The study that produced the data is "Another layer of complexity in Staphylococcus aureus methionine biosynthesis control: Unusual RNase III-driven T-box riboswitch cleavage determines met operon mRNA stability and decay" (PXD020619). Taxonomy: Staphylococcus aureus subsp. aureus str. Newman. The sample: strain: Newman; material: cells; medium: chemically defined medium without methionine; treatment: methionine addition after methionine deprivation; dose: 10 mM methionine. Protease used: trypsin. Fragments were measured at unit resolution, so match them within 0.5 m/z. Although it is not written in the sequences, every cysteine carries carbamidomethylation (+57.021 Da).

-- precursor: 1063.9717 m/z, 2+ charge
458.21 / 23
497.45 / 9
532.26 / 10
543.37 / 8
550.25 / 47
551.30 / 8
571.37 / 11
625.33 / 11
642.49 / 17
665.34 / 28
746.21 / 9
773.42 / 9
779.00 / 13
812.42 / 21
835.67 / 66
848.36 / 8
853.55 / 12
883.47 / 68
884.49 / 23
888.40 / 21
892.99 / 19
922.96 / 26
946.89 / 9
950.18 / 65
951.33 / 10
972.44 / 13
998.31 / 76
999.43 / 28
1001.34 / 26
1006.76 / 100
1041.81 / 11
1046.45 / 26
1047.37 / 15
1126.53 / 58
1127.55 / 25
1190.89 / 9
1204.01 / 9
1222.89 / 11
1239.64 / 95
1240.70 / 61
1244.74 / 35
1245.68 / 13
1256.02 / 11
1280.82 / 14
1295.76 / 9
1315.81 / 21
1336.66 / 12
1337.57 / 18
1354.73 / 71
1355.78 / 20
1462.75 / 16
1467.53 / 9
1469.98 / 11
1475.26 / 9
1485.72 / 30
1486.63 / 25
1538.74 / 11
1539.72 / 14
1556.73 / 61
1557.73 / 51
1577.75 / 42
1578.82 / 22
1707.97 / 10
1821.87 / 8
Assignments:
- 550.25: y(4)
- 665.34: y(5)
- 812.42: y(6)
- 883.47: y(7)
- 998.31: y(8)
- 1126.53: y(9)
- 1239.64: y(10)
- 1354.73: y(11)
- 1485.72: y(12)
- 1556.73: y(13)
- 779.00: y(13)^2+
- 835.67: y(14)^2+
- 892.99: y(15)^2+
- 950.18: y(16)^2+
- 1006.76: y(17)^2+
- 458.21: b(4)
- 571.37: b(5)
- 642.49: b(6)
- 773.42: b(7)
- 888.40: b(8)
- 1244.74: b(11)
- 1315.81: b(12)
- 1462.75: b(13)
- 1577.75: b(14)
- 532.26: y(4)-18
- 1336.66: y(11)-18
- 1538.74: y(13)-18
- 1539.72: y(13)-17
- 625.33: b(6)-17
- 543.37: a(5)
- 551.30: y(4) M+1
- 884.49: y(7) M+1
- 999.43: y(8) M+1
- 1127.55: y(9) M+1
- 1240.70: y(10) M+1
- 1245.68: b(11) M+1
- 1355.78: y(11) M+1
- 1486.63: y(12) M+1
- 1557.73: y(13) M+1
- 1578.82: b(14) M+1
Sequence: DINDIAMDLKDAFDENCK
Reliability: 99%
Matched intensity: 82%
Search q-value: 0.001
From protein: Bacilliredoxin SAV1428 (SAV1428, Q99U60)
Position in protein: 128-145
Organism: Staphylococcus aureus
Measured neutral mass: 2125.929 Da
Order taken from the database: E15-K18